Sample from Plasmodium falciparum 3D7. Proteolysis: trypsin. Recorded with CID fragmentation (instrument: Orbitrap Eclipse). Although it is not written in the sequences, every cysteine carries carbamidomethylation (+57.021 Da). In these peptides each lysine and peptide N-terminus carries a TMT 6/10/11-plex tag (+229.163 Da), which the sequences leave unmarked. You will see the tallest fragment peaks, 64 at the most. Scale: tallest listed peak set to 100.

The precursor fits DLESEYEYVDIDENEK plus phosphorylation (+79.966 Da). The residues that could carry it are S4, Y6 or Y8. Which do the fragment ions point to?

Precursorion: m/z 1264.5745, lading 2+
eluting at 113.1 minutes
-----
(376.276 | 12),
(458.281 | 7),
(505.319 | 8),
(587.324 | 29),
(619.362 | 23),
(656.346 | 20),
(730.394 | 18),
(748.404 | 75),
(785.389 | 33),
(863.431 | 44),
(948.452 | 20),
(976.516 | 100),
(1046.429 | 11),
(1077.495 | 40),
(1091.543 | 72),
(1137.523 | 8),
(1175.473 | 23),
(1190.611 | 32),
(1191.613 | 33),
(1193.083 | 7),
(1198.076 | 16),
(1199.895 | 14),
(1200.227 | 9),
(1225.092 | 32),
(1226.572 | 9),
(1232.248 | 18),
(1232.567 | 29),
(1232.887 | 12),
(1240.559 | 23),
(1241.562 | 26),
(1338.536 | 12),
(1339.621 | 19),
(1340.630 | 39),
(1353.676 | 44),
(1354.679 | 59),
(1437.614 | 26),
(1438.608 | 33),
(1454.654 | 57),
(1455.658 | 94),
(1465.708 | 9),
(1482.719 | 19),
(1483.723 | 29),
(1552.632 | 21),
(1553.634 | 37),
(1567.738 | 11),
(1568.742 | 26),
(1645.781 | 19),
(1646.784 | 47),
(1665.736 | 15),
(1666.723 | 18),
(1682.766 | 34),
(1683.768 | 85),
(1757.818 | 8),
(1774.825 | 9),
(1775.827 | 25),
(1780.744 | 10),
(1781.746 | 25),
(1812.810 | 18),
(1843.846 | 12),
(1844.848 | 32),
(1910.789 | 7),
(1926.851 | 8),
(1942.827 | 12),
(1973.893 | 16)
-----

Modification site S4, peptide DLES[+79.9663]EYEYVDIDENEK. A modification at S4 accounts for y11 at 1645.781 and y12 at 1774.825, whereas one at Y6 does not. The observation of b7 at 1175.473, y9 at 1353.676 and y10 at 1482.719 is consistent with S4 and inconsistent with Y8.

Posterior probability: 99%
Labelled peaks: 376.276 (y1); 458.281 (b2); 505.319 (y2); 587.324 (b3); 619.362 (y3); 656.346 (b4-H3PO4); 730.394 (y4-H2O); 748.404 (y4); 785.389 (b5-H3PO4); 863.431 (y5); 948.452 (b6-H3PO4); 976.516 (y6); 1046.429 (b6); 1077.495 (b7-H3PO4); 1091.543 (y7); 1175.473 (b7); 1190.611 (y8); 1191.613 (y8 isotope); 1240.559 (b8-H3PO4); 1241.562 (b8-H3PO4 isotope); 1338.536 (b8); 1339.621 (b9-H3PO4); 1353.676 (y9); 1354.679 (y9 isotope); 1437.614 (b9); 1438.608 (b9 isotope); 1454.654 (b10-H3PO4); 1455.658 (b10-H3PO4 isotope); 1482.719 (y10); 1483.723 (y10 isotope); 1552.632 (b10); 1553.634 (b10 isotope); 1567.738 (b11-H3PO4); 1645.781 (y11); 1682.766 (b12-H3PO4); 1774.825 (y12); 1780.744 (b12); 1843.846 (y13-H3PO4)